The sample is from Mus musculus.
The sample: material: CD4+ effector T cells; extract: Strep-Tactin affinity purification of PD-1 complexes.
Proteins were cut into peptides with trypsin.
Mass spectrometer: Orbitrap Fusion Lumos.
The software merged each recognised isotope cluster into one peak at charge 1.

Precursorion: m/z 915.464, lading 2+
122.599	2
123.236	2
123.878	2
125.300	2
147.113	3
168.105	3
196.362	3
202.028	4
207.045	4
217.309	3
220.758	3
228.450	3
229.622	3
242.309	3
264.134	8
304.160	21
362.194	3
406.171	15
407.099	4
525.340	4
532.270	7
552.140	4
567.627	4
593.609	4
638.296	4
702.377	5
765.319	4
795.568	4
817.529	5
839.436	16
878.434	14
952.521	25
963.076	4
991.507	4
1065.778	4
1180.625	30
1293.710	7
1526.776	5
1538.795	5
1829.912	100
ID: [Carbamidomethyl]-AYNMLDIIHAVIDER [0.70]
Peak labels: 264.13 a2 | 304.16 y2 | 406.17 b3 | 532.27 y4 | 702.38 y6 | 765.32 b6 | 839.44 y7 | 952.52 y8 | 1180.63 y10 | 1293.71 y11 | 1526.78 b13 | 1538.80 y13 | 1829.91 precursor